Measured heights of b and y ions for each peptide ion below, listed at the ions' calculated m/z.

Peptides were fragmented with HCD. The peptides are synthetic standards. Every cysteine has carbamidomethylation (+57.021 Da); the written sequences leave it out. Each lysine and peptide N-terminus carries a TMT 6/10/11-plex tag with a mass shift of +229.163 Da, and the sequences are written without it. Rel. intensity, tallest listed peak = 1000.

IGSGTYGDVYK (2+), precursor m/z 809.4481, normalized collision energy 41
[376.28 1000] y1
[980.49 780] b8
[343.25 500] b1
[638.41 410] y3
[539.34 390] y2
[400.28 260] b2
[544.33 190] b4
[487.31 170] b3
[645.38 170] b5
[810.46 130] y5
[1275.64 120] y10
[753.43 110] y4
[808.44 90] b6
[973.52 80] y6
[1079.56 80] b9
[865.46 70] b7
[1131.59 60] y8
[1242.62 60] b10

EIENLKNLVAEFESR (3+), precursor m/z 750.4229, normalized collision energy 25
[994.56 1000] b13^2
[262.15 833] y2
[856.50 333] b11^2
[706.93 250] b8^2
[756.46 250] b9^2
[538.26 167] y4
[593.37 167] b6^2
[824.96 167] y12^2
[1038.07 167] b14^2
[175.12 83] y1
[359.21 83] b1
[650.39 83] b7^2
[738.34 83] y6
[791.98 83] b10^2
[946.03 83] y14^2

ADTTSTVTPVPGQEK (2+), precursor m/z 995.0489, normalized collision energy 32
[787.45 1000] y5
[983.57 420] y7
[1006.53 350] b8
[905.48 280] b7
[416.23 270] b2
[1202.65 250] b10
[1084.62 220] y8
[806.41 190] b6
[376.28 180] y1
[618.33 110] b4
[705.36 100] b5
[505.32 90] y2
[517.28 90] b3
[301.21 70] b1
[1183.69 50] y9
[633.38 40] y3
[1284.74 40] y10
[1371.77 40] y11
[690.40 30] y4
[886.52 30] y6
[1573.86 30] y13
[1103.58 20] b9
[1472.82 20] y12
[1613.82 20] b14
[1484.78 10] b13
[1688.89 10] y14

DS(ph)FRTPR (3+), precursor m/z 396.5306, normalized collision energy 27
[338.70 1000] y5^2
[373.22 250] y3
[345.20 120] b1
[272.17 100] y2
[265.16 60] y4^2
[175.12 50] y1
[408.19 50] b4^2
[512.20 50] b2
[187.11 10] y3^2
[458.71 10] b5^2

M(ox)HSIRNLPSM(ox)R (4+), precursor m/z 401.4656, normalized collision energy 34
[492.77 1000] b6^2
[506.24 686] y4
[409.19 647] y3
[545.30 627] y9^2
[328.85 490] b6^3
[549.31 471] b7^2
[175.12 431] y1
[257.64 431] b2^2
[253.62 412] y4^2
[501.78 314] y8^2
[377.21 294] b1
[366.54 196] b7^3
[301.15 157] b3^2
[435.74 157] b5^2
[322.15 137] y2
[290.83 98] b5^3
[409.55 59] y10^3
[445.24 59] y7^2
[398.89 39] b8^3
[427.90 20] b9^3
[601.30 20] b3
[613.82 20] y10^2

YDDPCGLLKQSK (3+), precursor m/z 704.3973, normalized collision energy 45
[623.29 1000] b3
[508.26 460] b2
[463.31 210] y2
[591.37 190] y3
[376.28 170] y1
[393.23 140] b1
[937.39 120] b6
[744.95 100] y9^2
[1050.48 70] b7
[948.62 50] y4
[880.37 40] b5
[474.82 30] y4^2
[531.36 30] y5^2
[616.41 30] y7^2
[696.43 30] y8^2
[1061.71 30] y5
[1163.56 30] b8
[720.34 20] b4
[760.91 10] b9^2
[1231.81 10] y7

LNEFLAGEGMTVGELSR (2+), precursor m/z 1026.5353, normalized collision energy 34
[586.34 1000] b3
[846.49 940] b5
[733.41 930] b4
[343.25 910] b1
[1206.58 820] y12
[949.48 810] y9
[1135.54 730] y11
[917.53 690] b6
[1319.66 520] y13
[457.30 480] b2
[1103.59 480] b8
[375.24 430] y3
[1466.73 420] y14
[175.12 410] y1
[561.30 300] y5
[1709.82 230] y16
[974.55 200] b7
[1160.61 190] b9
[761.42 150] y7
[1291.66 150] b10
[1078.52 140] y10
[1595.77 140] y15
[262.15 130] y2
[660.37 130] y6
[1392.70 130] b11
[892.46 90] y8
[1491.77 90] b12
[1677.84 60] b14
[504.28 40] y4
[1548.79 30] b13
[1877.95 30] b16

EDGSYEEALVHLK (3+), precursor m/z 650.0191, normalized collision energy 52
[376.28 1000] y1
[618.29 990] b4
[489.36 780] y2
[474.24 710] b2
[781.36 450] b5
[910.40 450] b6
[531.26 350] b3
[359.21 300] b1
[1039.44 230] b7
[626.42 150] y3
[313.71 90] y3^2
[1110.48 50] b8
[725.49 20] y4